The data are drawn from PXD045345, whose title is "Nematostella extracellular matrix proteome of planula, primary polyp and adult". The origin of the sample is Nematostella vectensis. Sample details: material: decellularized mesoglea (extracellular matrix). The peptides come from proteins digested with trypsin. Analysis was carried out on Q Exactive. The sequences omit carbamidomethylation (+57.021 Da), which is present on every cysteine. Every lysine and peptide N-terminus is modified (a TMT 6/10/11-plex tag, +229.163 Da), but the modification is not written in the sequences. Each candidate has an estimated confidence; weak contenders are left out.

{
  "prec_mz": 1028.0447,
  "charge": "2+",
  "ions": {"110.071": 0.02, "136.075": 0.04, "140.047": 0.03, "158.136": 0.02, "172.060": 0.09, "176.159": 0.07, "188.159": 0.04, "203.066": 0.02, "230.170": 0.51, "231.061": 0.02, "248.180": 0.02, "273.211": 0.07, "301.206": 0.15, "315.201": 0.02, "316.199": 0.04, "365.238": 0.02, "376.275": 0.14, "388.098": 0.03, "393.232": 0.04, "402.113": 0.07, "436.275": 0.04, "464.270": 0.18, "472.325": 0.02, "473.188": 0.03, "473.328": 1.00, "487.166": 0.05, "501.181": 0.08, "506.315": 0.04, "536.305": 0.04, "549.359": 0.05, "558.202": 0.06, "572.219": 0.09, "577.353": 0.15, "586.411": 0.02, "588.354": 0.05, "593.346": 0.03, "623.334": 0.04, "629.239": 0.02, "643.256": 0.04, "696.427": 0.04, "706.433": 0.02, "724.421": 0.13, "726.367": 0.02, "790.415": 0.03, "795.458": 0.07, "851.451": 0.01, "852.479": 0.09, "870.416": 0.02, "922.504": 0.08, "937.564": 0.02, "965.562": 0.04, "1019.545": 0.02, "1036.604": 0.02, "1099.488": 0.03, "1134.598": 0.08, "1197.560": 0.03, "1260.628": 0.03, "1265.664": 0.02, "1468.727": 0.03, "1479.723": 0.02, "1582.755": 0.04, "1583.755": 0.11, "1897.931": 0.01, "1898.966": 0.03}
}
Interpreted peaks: 376.275 [y1]; 473.328 [y2]; 588.354 [y3]; 790.415 [y5]; 1260.628 [y10]; 301.206 [b1]; 464.270 [b2]; 577.353 [b3]; 724.421 [b4]; 795.458 [b5]; 852.479 [b6]; 965.562 [b7]; 1036.604 [b8]; 1265.664 [b10]; 1582.755 [b13]; 273.211 [a1]; 436.275 [a2]; 549.359 [a3]; 696.427 [a4]; 937.564 [a7]; 203.066 [int DS]; 231.061 [int DD]; 136.075 [imm Y]; 230.170 [tag ion]
Plausible peptides:
#1 AYLFAGLANDSDDPK (prob. 0.99)
Modifications: only the fixed ones
Monoisotopic mass: 2054.0726 Da
Error: +1.1 ppm
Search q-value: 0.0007
Measured neutral mass: 2054.075 Da
Order taken from the database: N9-D10, S11-D12